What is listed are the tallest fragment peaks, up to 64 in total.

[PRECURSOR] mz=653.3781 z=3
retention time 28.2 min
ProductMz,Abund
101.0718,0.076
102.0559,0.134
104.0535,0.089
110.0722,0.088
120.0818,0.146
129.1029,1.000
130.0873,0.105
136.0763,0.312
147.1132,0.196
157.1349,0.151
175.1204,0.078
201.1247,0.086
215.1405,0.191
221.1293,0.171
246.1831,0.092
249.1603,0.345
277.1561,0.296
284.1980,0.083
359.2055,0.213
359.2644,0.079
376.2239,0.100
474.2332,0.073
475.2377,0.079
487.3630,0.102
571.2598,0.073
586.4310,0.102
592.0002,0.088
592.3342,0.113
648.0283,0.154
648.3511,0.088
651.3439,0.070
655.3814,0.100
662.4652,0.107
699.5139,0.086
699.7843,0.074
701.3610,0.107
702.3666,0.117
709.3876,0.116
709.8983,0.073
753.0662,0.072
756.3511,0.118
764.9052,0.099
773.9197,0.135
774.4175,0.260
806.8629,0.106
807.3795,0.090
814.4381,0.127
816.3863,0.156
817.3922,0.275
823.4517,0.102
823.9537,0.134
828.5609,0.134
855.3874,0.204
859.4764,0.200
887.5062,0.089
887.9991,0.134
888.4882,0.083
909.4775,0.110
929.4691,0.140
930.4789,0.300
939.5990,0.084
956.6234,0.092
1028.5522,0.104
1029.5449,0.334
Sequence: ALKVEGGMSEQELVKLVK
Posterior probability: 0.99
Runners-up: none in contention
Chemical formula: C86H152N22O27S; Error: +10.5 ppm; Explained intensity: 38%; Backbone bonds with an ion: 13 of 17; Order not fixed by the main ion series: A1-L2, M8-E10
Explained peaks: {"y1-H2O": 129.1029, "y1": 147.1132, "a2": 157.1349, "y14(2+)": 773.9197, "y15(2+) 13C": 823.9537, "Imm-E": 102.0559, "y7": 828.5609, "y15-H2O(2+)": 814.4381, "y13(2+)": 709.3876, "y16(3+) 13C": 592.3342, "y1-NH3": 130.0873, "y15(2+)": 823.4517, "y5": 586.4310, "y4": 487.3630, "b7": 655.3814, "y14-H2O(2+)": 764.9052, "y8": 956.6234, "y2": 246.1831, "y16(2+)": 887.5062, "Imm-M": 104.0535, "y16(3+)": 592.0002, "y6": 699.5139, "y8-NH3": 939.5990, "y3": 359.2644, "Imm-Q": 101.0718}
Likely also present: LYVLDNIDPSR, 2+, precursor 652.85. Ions: y1 175.1204, b2 277.1561, y3 359.2055, b3 376.2239, y4 474.2332, y6 701.3610, y7 816.3863, y8 929.4691

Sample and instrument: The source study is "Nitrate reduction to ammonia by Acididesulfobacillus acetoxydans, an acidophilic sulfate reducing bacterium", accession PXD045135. Organism of origin: Acididesulfobacillus acetoxydans. The sample: strain: DSM 29876; material: cells; medium: anoxic basal medium with glycerol and yeast extract; time: mid-exponential phase; treatment: sulfate as electron acceptor (20 mM sulfate). Proteins were proteolysed with trypsin. Recorded with HCD fragmentation (instrument: Orbitrap Exploris 480).